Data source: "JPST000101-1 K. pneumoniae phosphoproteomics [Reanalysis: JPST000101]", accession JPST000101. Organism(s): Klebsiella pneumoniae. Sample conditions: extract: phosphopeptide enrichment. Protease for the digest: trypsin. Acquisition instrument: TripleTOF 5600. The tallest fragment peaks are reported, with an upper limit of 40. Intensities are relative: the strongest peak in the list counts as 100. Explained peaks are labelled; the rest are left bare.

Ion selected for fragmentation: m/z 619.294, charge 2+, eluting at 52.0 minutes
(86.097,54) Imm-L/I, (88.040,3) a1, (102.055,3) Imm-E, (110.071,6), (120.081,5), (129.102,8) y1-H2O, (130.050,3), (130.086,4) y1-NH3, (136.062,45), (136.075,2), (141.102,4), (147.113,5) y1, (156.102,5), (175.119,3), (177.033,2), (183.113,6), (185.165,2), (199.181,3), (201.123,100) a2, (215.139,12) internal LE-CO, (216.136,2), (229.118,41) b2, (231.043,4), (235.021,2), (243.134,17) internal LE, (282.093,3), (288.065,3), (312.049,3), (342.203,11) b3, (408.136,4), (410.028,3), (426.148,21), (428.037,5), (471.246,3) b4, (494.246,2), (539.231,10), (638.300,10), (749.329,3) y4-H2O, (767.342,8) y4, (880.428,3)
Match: DILEVIC(+305.07)K
P(correct): 0.85
Also possible: n/a
Theoretical neutral mass: 1236.5730 Da
Matched intensity: 62%
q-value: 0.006
Taxon: Klebsiella pneumoniae
Measured neutral mass: 1236.573 Da
Stretches of unproven order: D1-I2, V5-C7